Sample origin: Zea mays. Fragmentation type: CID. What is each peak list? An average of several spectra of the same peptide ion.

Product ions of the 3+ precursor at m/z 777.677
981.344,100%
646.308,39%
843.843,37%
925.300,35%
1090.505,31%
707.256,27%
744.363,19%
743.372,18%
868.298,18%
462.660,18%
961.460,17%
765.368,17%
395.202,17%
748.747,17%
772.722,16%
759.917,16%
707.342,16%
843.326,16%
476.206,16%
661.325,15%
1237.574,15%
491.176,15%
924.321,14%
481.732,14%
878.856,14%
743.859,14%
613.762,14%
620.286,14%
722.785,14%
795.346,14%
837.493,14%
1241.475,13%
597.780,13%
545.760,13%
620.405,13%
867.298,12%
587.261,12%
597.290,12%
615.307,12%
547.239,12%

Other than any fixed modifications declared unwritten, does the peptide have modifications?
Yes. Reportable: carbamidomethylation on C16 and carbamidomethylation on C17.

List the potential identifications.
AFDGLAAPFAEFLGGC[Carbamidomethyl]C[Carbamidomethyl]ADEGR, very high

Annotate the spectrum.
981.344,y9+
646.308,b7+
1090.505,b11+
707.256,y6+
743.372,b8+
462.660,y8++
961.460,b10+
843.326,y15++
476.206,y4+
1237.574,b12+
491.176,y9++
924.321,y8+
878.856,y16++
1241.475,y11+
867.298,y7+
547.239,y5+

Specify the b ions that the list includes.
b7, b8, b10, b11 and b12.

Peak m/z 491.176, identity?
The signal at m/z 491.176 corresponds to y9++, namely the last 9 residues (GGCCADEGR), charge 2+.

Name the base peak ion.
The m/z 981.344 peak is y9+, meaning the last 9 residues (GGCCADEGR), charge 1+.